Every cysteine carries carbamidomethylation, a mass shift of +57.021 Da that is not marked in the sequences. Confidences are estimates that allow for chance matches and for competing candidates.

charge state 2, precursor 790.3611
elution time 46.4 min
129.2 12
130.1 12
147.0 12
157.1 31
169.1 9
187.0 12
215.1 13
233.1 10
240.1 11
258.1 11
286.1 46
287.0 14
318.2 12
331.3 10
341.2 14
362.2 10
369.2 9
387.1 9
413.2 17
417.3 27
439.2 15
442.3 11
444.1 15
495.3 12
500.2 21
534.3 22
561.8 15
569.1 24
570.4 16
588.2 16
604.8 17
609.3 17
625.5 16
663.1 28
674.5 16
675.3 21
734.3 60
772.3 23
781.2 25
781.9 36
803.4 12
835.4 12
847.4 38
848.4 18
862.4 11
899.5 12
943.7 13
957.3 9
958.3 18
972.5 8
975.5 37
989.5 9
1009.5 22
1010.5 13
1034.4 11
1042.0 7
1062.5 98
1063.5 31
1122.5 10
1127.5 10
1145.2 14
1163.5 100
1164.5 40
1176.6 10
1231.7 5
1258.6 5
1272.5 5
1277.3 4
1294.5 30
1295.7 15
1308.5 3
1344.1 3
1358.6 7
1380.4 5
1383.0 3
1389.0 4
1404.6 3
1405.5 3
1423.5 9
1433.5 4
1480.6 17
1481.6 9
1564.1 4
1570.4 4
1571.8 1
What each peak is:
147.0  y1 +K
534.3  y4 +EEE
663.1  y5 +E
734.3  y6 +A
847.4  y7 +L
975.5  y8 +Q
1062.5  y9 +S
1163.5  y10 +T
1294.5  y11 +M
1423.5  y12 +E
1480.6  y13 +G
157.1  b2 +VG
286.1  b3 +E
417.3  b4 +M
1433.5  b13
130.1  y1-17
387.1  y3-18
500.2  b5-18
899.5  b9-18
129.2  a2 or y1-18
258.1  a3 or y2-18
848.4  y7 iso1
1063.5  y9 iso1
1164.5  y10 iso1
1295.7  y11 iso1
1481.6  y13 iso1
Suggested sequence: VGEMTSQLAEEEEK (confident, 99%)
Modifications: none
Elemental formula: C64H106N16O28S
Calculated mass: 1578.7083 Da
Precursor error: -0.4 ppm
Intensity explained: 52%
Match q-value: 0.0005
Residues whose order the peaks leave open: none

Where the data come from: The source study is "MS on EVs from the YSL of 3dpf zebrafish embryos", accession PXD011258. The sample was prepared from Danio rerio. Sample conditions: material: extracellular vesicles. The proteins underwent trypsin digestion. Acquisition: HCD on LTQ Orbitrap. Fragment m/z values are accurate only to about 0.5.